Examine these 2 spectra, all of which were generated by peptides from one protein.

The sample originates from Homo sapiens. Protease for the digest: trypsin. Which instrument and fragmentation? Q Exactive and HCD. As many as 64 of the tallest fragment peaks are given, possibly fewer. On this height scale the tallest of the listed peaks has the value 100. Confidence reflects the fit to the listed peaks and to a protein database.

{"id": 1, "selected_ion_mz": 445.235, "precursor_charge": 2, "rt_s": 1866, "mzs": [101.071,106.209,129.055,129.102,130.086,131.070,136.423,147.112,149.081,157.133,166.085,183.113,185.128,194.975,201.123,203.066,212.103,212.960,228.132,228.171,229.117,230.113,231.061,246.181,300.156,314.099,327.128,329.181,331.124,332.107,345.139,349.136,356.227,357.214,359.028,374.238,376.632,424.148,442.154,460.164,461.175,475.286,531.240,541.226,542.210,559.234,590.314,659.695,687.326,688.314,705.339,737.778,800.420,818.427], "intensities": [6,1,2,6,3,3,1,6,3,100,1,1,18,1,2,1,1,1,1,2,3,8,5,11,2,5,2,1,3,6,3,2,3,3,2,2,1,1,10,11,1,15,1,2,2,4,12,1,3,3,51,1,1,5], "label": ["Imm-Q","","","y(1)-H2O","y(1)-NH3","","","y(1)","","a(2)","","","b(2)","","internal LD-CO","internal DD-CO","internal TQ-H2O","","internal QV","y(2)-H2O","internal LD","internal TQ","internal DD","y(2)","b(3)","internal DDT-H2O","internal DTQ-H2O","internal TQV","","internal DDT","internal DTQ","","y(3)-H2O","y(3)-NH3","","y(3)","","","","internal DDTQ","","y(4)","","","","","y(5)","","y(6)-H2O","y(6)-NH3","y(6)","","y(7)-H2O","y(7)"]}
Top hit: ALDDTQVK - secure

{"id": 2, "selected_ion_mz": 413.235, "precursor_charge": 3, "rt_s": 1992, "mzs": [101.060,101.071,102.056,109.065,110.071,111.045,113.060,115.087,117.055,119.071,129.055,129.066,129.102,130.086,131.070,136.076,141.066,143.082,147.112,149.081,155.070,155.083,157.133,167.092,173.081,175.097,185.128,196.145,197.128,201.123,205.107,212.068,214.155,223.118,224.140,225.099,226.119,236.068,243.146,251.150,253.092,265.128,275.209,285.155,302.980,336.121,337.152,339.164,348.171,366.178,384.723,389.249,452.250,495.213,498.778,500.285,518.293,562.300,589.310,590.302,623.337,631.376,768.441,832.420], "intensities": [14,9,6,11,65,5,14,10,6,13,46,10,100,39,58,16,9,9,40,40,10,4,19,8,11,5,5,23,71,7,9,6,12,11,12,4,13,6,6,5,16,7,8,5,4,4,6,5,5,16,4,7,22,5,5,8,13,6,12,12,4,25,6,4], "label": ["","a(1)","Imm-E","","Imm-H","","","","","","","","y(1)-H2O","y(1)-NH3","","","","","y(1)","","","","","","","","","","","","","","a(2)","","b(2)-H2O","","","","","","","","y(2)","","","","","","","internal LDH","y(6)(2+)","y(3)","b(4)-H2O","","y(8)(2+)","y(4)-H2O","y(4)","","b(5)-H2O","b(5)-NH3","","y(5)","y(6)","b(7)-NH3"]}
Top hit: QLLDHLENKK - secure

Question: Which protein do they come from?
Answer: UDP-glucose:glycoprotein glucosyltransferase 2 (UGGT2, Q9NYU1).